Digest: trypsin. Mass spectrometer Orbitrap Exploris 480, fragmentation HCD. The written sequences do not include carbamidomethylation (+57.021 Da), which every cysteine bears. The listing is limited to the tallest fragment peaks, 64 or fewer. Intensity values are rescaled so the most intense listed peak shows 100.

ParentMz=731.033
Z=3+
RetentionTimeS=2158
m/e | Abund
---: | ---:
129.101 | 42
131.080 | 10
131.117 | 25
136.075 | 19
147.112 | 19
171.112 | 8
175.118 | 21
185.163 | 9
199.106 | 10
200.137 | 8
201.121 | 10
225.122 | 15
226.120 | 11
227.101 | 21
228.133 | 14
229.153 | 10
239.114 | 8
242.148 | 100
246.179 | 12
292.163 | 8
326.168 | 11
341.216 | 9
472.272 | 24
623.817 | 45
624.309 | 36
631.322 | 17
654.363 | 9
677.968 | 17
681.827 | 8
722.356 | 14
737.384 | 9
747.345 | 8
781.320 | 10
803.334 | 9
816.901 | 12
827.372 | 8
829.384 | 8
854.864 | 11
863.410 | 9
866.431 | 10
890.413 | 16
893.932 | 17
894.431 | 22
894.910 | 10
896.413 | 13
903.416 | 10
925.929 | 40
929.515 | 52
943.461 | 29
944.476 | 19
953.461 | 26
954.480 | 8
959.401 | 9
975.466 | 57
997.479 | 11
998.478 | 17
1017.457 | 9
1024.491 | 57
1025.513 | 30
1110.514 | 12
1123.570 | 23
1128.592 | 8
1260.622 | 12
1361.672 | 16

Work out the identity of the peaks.
136.075 -> immonium Y | 175.118 -> y(1) | 225.122 -> b(2)-17 | 242.148 -> b(2) | 341.216 -> b(3) | 722.356 -> y(13)-17(2+) | 737.384 -> y(6) | 816.901 -> y(15)(2+) | 866.431 -> y(7) | 890.413 -> y(16)(2+) | 893.932 -> y(17)-64(2+) | 894.431 -> y(17)-64(2+) M+1 | 925.929 -> y(17)(2+) | 943.461 -> y(18)-64(2+) | 953.461 -> y(8) | 975.466 -> y(18)(2+) | 1024.491 -> y(9) | 1123.570 -> y(10) | 1260.622 -> y(11) | 1361.672 -> y(12)

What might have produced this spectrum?
1. IQVAM(ox)GDVTHVASETIQGYR 95%